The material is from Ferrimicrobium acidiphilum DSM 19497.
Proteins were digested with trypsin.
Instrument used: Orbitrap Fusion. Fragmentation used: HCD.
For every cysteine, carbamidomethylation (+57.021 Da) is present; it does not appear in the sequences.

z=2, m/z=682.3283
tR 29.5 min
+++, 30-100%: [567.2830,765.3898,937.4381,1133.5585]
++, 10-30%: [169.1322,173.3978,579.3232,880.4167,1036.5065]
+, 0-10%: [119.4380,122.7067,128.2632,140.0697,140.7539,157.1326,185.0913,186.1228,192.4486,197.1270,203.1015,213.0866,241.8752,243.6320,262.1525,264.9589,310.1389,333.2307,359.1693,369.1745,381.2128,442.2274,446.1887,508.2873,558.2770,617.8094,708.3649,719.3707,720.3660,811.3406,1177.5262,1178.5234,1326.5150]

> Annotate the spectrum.
y2+ at 262.1525 | y4+ at 508.2873 | y5+ at 579.3232 | y6+ at 708.3649 | y7+ at 765.3898 | y8+ at 880.4167 | y9+ at 937.4381 | y10+ at 1036.5065 | y11+ at 1133.5585 | y11++ at 567.2830 | y12++ at 617.8094 | y11-H2O++ at 558.2770 | b2-H2O+ at 213.0866 | b3-H2O+ at 310.1389 | a2+ at 203.1015 | internal PV-CO at 169.1322 | internal PV at 197.1270 | internal PVGD at 369.1745

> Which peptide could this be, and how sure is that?
1) ETPVGDGEAFVSR: 99%

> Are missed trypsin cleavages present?
The peptide contains none.